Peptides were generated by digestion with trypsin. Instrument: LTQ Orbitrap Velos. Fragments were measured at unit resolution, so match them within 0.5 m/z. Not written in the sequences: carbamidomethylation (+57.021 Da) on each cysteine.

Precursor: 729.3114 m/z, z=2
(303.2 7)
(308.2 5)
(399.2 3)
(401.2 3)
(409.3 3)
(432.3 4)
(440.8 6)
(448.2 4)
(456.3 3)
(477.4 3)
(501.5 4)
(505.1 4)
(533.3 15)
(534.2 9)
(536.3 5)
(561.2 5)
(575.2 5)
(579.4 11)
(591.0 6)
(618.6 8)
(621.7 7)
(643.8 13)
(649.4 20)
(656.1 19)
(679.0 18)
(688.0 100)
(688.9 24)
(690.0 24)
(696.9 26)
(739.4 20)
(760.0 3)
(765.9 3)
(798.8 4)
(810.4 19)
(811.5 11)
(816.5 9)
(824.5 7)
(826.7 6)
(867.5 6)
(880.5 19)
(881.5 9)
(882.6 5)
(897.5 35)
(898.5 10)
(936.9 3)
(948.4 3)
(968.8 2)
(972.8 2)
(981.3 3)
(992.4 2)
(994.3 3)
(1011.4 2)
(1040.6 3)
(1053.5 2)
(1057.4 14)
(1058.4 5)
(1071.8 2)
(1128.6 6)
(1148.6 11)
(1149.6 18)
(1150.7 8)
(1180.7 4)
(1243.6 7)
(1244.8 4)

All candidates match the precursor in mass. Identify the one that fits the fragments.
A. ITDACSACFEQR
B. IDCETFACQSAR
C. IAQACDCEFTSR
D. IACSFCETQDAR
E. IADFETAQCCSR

Best fit: A
Per candidate, the matched b and y ions number 11 for A, 2 for B, 1 for C, 3 for D and 3 for E.

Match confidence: firm
Peaks accounted for: 303.2 is y2; 401.2 is b4; 432.3 is y3; 533.3 is a5; 561.2 is b5; 579.4 is y4; 739.4 is y5; 810.4 is y6; 811.5 is y6 13C; 880.5 is y7-NH3; 881.5 is y7-NH3 13C; 897.5 is y7; 898.5 is y7 13C; 1057.4 is y8; 1058.4 is y8 13C; 1128.6 is y9; 1243.6 is y10; 1244.8 is y10 13C